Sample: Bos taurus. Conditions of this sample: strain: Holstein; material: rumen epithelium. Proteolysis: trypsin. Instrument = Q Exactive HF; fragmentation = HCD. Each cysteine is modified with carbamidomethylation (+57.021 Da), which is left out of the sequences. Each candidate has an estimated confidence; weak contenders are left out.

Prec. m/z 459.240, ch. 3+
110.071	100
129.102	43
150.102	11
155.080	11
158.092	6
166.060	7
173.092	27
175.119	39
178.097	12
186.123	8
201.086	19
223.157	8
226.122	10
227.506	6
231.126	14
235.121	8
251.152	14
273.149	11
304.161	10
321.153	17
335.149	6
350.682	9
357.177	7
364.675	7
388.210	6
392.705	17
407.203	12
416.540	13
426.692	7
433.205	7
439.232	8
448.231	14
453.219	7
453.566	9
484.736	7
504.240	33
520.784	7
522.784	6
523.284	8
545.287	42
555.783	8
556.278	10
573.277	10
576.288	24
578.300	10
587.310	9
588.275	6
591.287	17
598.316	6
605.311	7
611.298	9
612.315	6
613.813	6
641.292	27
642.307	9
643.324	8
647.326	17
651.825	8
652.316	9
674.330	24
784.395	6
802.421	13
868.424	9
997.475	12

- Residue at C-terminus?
  R (arginine).

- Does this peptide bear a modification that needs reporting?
  No modifications to list.

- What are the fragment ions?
  110.07 H immonium; 158.09 y1-NH3; 175.12 y1; 304.16 y2; 321.15 y5++; 357.18 internal-LEN; 416.54 y10+++; 433.21 y3; 453.57 p-NH3+++; 504.24 y4; 555.78 y9++; 605.31 b5-NH3; 641.29 y5; 868.42 y7; 997.48 y8

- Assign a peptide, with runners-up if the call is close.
  - KHLENIHAEER (confident)